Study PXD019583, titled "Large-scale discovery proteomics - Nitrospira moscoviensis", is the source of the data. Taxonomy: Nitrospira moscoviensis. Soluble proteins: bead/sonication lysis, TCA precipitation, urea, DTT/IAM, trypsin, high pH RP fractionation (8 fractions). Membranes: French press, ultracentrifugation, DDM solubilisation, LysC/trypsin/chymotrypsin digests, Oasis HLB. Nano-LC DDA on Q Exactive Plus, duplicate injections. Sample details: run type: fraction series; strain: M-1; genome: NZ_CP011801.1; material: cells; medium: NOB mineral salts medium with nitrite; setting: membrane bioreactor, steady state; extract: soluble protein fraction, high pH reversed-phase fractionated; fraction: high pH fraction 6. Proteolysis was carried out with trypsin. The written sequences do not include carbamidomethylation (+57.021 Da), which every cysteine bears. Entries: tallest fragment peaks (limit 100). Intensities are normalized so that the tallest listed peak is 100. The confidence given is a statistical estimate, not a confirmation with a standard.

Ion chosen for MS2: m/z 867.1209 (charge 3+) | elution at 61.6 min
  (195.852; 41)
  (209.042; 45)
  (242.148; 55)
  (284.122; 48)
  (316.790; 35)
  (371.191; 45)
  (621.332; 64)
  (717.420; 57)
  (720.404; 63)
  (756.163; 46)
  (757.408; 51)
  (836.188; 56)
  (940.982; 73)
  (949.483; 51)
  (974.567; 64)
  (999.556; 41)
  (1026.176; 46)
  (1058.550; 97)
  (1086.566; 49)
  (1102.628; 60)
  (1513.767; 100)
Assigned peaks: 1513.767 (y16+); 1058.550 (y22++); 974.567 (y10+); 621.332 (b6+); 720.404 (b7+); 1102.628 (y12+); 717.420 (y7+); 242.148 (b3+); 757.408 (y16++); 1086.566 (b11+); 284.122 (internal PGE); 371.191 (b4+)
Possible peptides:
#1 GLAELHVSAAHPGEQGASAVSLSGVVR | high, 90%
Modifications: none
Elemental formula: C111H183N35O37
Calculated monoisotopic mass: 2598.3514 Da
Precursor mass error: -4.1 ppm
Explained intensity: 63%
Bonds covered: 9 of 26
From protein: YhdP central domain-containing protein (NITMOv2_3250, A0A0K2GFA7)
Position in protein: 189-215